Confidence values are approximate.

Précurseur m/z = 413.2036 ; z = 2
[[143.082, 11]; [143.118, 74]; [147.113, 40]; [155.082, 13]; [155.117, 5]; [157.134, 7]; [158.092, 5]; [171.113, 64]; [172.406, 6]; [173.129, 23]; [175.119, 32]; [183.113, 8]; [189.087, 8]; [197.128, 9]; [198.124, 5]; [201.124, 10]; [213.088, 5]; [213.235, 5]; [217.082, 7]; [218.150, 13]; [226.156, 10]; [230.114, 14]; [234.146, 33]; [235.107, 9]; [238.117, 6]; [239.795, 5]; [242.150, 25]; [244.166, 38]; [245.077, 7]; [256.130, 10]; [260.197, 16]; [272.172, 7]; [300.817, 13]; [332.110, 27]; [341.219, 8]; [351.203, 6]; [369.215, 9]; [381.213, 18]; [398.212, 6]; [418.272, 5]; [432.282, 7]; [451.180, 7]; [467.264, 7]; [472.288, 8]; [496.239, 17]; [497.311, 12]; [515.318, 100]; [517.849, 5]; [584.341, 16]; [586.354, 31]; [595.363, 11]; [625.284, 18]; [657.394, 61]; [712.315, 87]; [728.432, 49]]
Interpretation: ISEDFSK
Posterior probability: 0.99
Could also be: n/a
Modified residues: none; Chemical formula: C36H56N8O14; Monoisotopic mass: 824.3916 Da; Intensity explained: 27%; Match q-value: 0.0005; Precursor neutral mass: 824.393 Da; Stretches of unproven order: none
What each peak is: y1 at 147.113, y2 at 234.146, y3 at 381.213, y4 at 496.239, y5 at 625.284, y6 at 712.315, b2 at 201.124, b2-H2O at 183.113, a2 at 173.129, SED internal at 332.110

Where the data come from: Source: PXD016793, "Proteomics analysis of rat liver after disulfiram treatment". The origin of the sample is Rattus norvegicus. Sample details: strain: Sprague-Dawley; material: liver; treatment: none (standard diet alone); dose: 0 mg/kg body weight; medium: standard diet; time: 12 weeks. Cleaved with trypsin. Recorded with HCD fragmentation (instrument: Q Exactive).